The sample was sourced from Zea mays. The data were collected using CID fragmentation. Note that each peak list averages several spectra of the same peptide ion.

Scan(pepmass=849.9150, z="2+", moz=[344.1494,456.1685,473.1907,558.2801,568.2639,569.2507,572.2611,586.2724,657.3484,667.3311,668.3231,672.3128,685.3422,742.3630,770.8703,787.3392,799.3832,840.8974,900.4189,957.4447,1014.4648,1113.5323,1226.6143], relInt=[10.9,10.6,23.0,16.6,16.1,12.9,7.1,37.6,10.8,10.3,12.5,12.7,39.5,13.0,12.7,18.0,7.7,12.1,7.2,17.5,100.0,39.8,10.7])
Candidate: TGGQELVGGLDC[Carbamidomethyl]TVHR
Posterior probability: 0.99
Formula: C69H115N23O25S
Explained intensity: 96%
Cleavages seen: 9 of 15
Residues the ladder does not order: T1-G2, G3-Q4, C12-R16
Fragment matches:
| m/z | ion |
|---|---|
| 672.31 | y5 |
| 787.34 | y6 |
| 900.42 | y7 |
| 957.44 | y8 |
| 1014.46 | y9 |
| 1113.53 | y10 |
| 1226.61 | y11 |
| 770.87 | y14^2 |
| 344.15 | b4 |
| 473.19 | b5 |
| 586.27 | b6 |
| 685.34 | b7 |
| 742.36 | b8 |
| 799.38 | b9 |
| 456.17 | b5-NH3 |
| 568.26 | b6-H2O |
| 569.25 | b6-NH3 |
| 667.33 | b7-H2O |
| 558.28 | a6 |
| 657.35 | a7 |
| 840.90 | prec-H2O^2 |